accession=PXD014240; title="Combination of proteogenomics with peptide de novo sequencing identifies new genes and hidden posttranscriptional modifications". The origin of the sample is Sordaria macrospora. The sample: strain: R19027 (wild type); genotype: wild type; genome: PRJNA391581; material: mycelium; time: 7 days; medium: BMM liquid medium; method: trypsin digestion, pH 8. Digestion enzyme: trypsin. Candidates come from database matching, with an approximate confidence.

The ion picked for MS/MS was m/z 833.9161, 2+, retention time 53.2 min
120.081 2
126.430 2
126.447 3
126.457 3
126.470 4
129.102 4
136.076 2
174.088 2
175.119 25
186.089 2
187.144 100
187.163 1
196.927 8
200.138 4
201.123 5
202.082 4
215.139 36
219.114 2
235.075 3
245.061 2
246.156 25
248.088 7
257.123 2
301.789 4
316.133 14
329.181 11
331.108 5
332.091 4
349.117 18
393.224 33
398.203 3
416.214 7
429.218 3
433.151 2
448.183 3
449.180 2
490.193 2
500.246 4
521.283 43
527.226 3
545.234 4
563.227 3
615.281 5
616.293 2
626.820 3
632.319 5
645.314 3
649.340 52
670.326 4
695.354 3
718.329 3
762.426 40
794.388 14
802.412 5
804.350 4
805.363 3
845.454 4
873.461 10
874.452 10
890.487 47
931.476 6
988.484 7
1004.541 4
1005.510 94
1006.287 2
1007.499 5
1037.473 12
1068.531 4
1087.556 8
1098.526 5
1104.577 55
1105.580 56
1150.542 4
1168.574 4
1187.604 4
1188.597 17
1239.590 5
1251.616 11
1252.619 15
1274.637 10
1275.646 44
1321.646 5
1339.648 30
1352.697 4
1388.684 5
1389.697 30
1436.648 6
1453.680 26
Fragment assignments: 175.119 = y1, 246.156 = y2, 393.224 = y3, 521.283 = y4, 649.340 = y5, 762.426 = y6, 890.487 = y7, 1005.510 = y8, 1104.577 = y9, 1251.616 = y10, 215.139 = b2, 329.181 = b3, 416.214 = b4, 632.319 = y5-NH3, 873.461 = y7-NH3, 988.484 = y8-NH3, 1087.556 = y9-NH3, 1388.684 = y12-CH4SO, 718.329 = y12-NH3++, 398.203 = b4-H2O, 545.234 = b5-H2O, 187.144 = a2, 174.088 = internal NS-CO, 202.082 = internal NS, 219.114 = internal FA, 235.075 = internal SM(ox), 257.123 = internal QQ, 331.108 = internal NSM(ox)-H2O, 349.117 = internal NSM(ox), 448.183 = internal NSM(ox)V, 490.193 = internal M(ox)VDQ, 120.081 = Imm-F, 1105.580 = y9 isotope, 1252.619 = y10 isotope
Proposed peptide: TINSM(ox)VDQLQQFAR
How sure: 99%
Modified residues: oxidation on M5
Molecular formula: C70H115N21O24S
Monoisotopic mass: 1665.8145 Da